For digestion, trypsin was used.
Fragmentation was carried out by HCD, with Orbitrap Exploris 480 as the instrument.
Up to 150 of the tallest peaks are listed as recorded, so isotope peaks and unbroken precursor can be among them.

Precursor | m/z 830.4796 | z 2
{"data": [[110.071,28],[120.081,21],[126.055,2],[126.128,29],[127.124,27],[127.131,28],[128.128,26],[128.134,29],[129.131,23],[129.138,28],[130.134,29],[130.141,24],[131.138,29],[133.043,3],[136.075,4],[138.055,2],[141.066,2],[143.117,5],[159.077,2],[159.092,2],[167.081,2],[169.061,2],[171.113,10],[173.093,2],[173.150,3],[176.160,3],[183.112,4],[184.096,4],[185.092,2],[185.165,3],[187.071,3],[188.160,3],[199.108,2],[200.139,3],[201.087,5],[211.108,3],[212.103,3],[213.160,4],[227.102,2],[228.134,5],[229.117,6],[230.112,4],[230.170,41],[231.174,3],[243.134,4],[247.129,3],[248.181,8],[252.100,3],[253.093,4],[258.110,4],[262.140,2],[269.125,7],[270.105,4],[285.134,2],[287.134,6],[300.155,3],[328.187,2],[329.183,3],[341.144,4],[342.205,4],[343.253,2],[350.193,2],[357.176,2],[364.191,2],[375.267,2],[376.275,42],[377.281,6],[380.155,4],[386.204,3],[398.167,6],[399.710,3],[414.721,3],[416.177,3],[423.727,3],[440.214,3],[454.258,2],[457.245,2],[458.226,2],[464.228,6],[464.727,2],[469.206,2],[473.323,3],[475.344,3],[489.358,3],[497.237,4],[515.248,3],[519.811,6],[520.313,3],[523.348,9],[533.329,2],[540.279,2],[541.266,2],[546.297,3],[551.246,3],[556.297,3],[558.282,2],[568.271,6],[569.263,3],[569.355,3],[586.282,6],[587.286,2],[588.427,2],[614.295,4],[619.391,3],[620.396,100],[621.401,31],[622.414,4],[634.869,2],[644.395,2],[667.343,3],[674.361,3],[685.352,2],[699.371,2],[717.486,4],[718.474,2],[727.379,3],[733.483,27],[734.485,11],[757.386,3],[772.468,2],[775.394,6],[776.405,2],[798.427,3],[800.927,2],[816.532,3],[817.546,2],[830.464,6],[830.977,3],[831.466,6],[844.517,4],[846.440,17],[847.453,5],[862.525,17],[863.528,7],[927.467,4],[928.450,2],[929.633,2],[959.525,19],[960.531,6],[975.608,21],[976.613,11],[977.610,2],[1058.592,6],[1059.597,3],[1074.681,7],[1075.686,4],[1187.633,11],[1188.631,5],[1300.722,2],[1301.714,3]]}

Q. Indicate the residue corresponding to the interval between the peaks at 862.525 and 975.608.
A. The gap equals 113.083 and corresponds to leucine or isoleucine (L/I), which has a residue mass of 113.084.

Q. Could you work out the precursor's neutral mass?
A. 1658.945 Da = 2 × (m/z − 1.00728).

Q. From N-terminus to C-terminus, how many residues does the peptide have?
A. 13 residues in total.

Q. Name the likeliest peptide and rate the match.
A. VAEGTQVLELPFK(tmt)
Match probability: 0.99
Other contenders: none

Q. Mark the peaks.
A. 620.396 is y3, 376.275 is y1, 230.170 is cleaved tag, 621.401 is y3 iso1, 126.128 is reporter ion, 131.138 is reporter ion, 130.134 is reporter ion, 128.134 is reporter ion, 127.131 is reporter ion, 129.138 is reporter ion, 127.124 is reporter ion, 733.483 is y4, 128.128 is reporter ion, 130.141 is reporter ion, 129.131 is reporter ion, 120.081 is F immonium, 975.608 is y6, 862.525 is y5, 734.485 is y4 iso1, 976.613 is y6 iso1, 171.113 is b2, 523.348 is y2, 1074.681 is y7, 863.528 is y5 iso1, 269.125 is GTQ-H2O internal, 287.134 is GTQ internal, 586.282 is b6, 377.281 is y1 iso1, 568.271 is b6-H2O, 228.134 is QV internal, 143.117 is a2, 201.087 is AE internal, 243.134 is LE internal, 927.467 is b9, 258.110 is AEG internal, 1075.686 is y7 iso1, 342.205 is VLE internal, 230.112 is TQ internal, 844.517 is y5-H2O, 213.160 is VL internal, 798.427 is b8, 200.139 is QV-CO internal, 416.177 is EGTQ internal, 231.174 is cleaved tag iso1, 185.165 is VL-CO internal, 386.204 is GTQV internal, 212.103 is TQ-H2O internal, 569.263 is b6-NH3, 440.214 is b5-H2O, 329.183 is a4, 667.343 is b7-H2O, 300.155 is b3, 187.071 is EG internal, 685.352 is b7, 141.066 is GT-H2O internal, 173.093 is AE-CO internal, 587.286 is b6 iso1, 977.610 is y6 iso2, 357.176 is b4, 458.226 is b5, 169.061 is EG-H2O internal, 159.077 is GT internal